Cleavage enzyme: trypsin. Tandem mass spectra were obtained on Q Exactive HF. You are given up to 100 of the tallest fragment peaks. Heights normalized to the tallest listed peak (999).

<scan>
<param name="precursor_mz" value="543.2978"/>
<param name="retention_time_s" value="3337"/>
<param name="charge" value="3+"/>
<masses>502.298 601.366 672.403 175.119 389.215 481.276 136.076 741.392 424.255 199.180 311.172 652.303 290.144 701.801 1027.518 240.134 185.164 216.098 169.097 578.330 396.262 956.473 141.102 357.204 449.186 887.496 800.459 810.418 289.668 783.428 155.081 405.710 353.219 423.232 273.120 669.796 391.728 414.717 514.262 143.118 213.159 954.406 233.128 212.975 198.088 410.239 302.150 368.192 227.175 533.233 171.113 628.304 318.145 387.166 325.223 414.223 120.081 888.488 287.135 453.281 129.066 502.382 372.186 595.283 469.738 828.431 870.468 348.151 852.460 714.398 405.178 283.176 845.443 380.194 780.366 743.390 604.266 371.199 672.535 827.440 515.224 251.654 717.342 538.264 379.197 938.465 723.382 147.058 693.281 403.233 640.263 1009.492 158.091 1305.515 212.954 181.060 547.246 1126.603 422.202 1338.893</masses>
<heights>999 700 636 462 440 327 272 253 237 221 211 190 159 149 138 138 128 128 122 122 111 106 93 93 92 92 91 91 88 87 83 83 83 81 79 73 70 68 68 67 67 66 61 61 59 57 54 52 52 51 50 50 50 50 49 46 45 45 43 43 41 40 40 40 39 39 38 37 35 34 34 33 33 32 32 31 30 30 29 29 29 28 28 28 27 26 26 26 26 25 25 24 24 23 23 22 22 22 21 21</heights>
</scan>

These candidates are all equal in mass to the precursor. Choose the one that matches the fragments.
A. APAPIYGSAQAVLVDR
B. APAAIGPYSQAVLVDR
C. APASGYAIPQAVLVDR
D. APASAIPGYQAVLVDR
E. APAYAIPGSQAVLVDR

The answer is B, APAAIGPYSQAVLVDR. In terms of matched b and y ions, the counts are 14 for A, 19 for B, 15 for C, 14 for D and 16 for E.

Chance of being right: 90%
Not ruled out: PAAAIGPYSQAVLVDR (prob. 10%)
What each peak is for the leading candidate: 136.076 Imm-Y, 141.102 a2, 143.118 internal IG-CO, 155.081 internal GP, 158.091 y1-NH3, 169.097 b2, 171.113 internal IG, 175.119 y1, 185.164 internal VL-CO, 198.088 internal SQ-H2O, 213.159 internal VL, 216.098 internal SQ, 240.134 b3, 251.654 y4(2+), 273.120 y2-NH3, 283.176 a4, 287.135 internal SQA, 290.144 y2, 311.172 b4, 318.145 internal GPY, 353.219 internal PAAI, 371.199 y3-H2O, 372.186 y3-NH3, 389.215 y3, 391.728 y7-H2O(2+), 396.262 a5, 405.178 internal GPYS, 410.239 internal PAAIG, 424.255 b5, 453.281 a6, 481.276 b6, 502.298 y4, 547.246 internal PYSQA, 578.330 b7, 601.366 y5, 672.403 y6, 723.382 b8-H2O, 741.392 b8, 783.428 y7-NH3, 800.459 y7, 810.418 b9-H2O, 828.431 b9, 870.468 y8-NH3, 887.496 y8, 938.465 b10-H2O, 956.473 b10, 1027.518 b11